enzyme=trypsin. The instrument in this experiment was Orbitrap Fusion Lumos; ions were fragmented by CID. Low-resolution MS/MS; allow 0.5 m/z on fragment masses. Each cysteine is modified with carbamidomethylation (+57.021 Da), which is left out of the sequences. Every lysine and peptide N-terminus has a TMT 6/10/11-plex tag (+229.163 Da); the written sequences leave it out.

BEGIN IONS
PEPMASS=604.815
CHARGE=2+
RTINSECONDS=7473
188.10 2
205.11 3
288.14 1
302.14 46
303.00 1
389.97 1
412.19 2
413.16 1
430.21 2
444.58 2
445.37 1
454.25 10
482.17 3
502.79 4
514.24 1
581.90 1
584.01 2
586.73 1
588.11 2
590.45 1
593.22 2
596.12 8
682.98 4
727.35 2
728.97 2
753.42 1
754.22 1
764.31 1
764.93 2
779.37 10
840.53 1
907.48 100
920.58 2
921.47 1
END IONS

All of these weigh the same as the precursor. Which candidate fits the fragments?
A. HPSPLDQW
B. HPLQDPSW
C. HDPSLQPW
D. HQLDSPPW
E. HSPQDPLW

C
Series b and y, matched ions: 2 for A, 2 for B, 10 for C, 5 for D and 3 for E.

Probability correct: 0.98
Fragment ions:
mz,ion
205.11,y1
302.14,y2
412.19,y3-H2O
430.21,y3
454.25,a2
482.17,b2
502.79,b7²⁺
727.35,y6
779.37,b5
907.48,b6